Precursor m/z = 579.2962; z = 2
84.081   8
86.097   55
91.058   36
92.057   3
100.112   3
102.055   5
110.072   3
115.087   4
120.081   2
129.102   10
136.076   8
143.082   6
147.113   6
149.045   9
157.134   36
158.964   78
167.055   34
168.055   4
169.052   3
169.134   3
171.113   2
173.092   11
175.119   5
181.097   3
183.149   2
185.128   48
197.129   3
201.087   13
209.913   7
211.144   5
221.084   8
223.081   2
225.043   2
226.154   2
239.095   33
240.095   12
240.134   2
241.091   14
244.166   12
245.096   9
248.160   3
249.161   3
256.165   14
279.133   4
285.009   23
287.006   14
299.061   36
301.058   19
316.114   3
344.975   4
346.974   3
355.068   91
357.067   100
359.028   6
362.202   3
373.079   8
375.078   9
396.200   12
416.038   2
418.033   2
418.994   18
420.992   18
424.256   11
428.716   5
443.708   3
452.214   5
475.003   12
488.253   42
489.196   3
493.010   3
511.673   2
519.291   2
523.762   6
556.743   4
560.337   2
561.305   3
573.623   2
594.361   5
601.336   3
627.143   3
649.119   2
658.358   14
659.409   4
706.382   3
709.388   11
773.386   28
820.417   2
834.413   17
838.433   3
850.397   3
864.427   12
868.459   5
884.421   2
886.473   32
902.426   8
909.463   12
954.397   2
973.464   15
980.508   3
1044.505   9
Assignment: LAAEN[+0.9840]GLPM[+15.9949]PK [95%]
Chemical formula: C50H84N12O17S; Monoisotopic mass: 1156.5798 Da; Share of listed intensity explained: 30%; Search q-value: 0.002; From protein: Protease HtpX homolog (htpX, A0A060HL94); Position in protein: 72-82; Stretches of unproven order: P8-M9
Annotation: 84.081 [immonium K-NH3], 86.097 [immonium L/I], 102.055 [immonium E], 129.102 [y(1)-H2O], 147.113 [y(1)], 157.134 [a(2)], 185.128 [b(2)], 226.154 [y(2)-H2O], 244.166 [y(2)], 256.165 [b(3)], 316.114 [internal-AEN[+0.9840]], 424.256 [y(4)-CH4SO], 488.253 [y(4)], 594.361 [y(6)-CH4SO], 601.336 [y(5)], 658.358 [y(6)], 709.388 [y(7)-CH4SO], 773.386 [y(7)], 838.433 [y(8)-CH4SO], 884.421 [y(8)-H2O], 902.426 [y(8)], 909.463 [y(9)-CH4SO], 973.464 [y(9)], 980.508 [y(10)-CH4SO], 1044.505 [y(10)]

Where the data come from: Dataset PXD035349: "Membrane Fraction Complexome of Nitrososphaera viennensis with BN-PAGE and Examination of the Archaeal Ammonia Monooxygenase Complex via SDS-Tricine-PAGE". The origin of the sample is Nitrososphaera viennensis EN76. The study characterises the membrane protein complexes of the ammonia-oxidizing archaeon Nitrososphaera viennensis to determine the subunit composition of the ammonia monooxygenase (AMO) complex. Membrane proteins from bioreactor-grown cells were separated by blue native PAGE, and gel bands were analysed by proteomics. The main AMO band was further resolved by SDS-Tricine-PAGE, and an AmoC band was digested with trypsin, chymotrypsin or GluC to distinguish AmoC homologs. Recorded for this sample: strain: EN76; material: membrane fraction; medium: freshwater medium with ammonium chloride and pyruvate; setting: continuous bioreactor culture; extract: n-dodecyl-beta-D-maltoside solubilised membrane proteins, gel bands. The peptides result from digestion with trypsin. What were the spectra measured on? Q Exactive HF. The software merged each recognised isotope cluster into one peak at charge 1.